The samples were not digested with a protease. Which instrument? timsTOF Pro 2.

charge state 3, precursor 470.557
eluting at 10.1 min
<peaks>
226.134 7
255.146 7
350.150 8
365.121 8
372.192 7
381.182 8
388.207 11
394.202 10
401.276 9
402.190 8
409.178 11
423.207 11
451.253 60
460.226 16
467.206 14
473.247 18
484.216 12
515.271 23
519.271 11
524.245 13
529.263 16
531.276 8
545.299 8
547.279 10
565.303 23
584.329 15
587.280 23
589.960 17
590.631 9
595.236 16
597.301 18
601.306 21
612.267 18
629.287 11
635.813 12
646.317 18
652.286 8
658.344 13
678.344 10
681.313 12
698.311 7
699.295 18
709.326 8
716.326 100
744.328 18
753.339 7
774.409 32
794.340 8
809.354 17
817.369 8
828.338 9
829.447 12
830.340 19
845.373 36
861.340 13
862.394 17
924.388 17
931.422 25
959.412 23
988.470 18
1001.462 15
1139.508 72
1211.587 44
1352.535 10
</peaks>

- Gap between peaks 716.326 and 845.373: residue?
  That is a gap of 129.047, so it matches glutamate (E) (residue mass 129.043).

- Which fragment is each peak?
  y(2) 255.146; y(4) 451.253; y(4) 2+ 226.134; y(5) 565.303; y(7) 809.354; b(3) 372.192; b(4) 473.247; b(5) 601.306; b(6) 716.326; b(7) 845.373; b(7) 2+ 423.207; b(8) 959.412; y(8)-H2O 2+ 460.226; b(6)-H2O 698.311; b(6)-NH3 699.295; b(6)-NH3 2+ 350.150; b(7)-NH3 828.338; a(7) 817.369; a(8) 931.422

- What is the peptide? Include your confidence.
  SQRTQDENPVVH
Confidence in the match: 0.99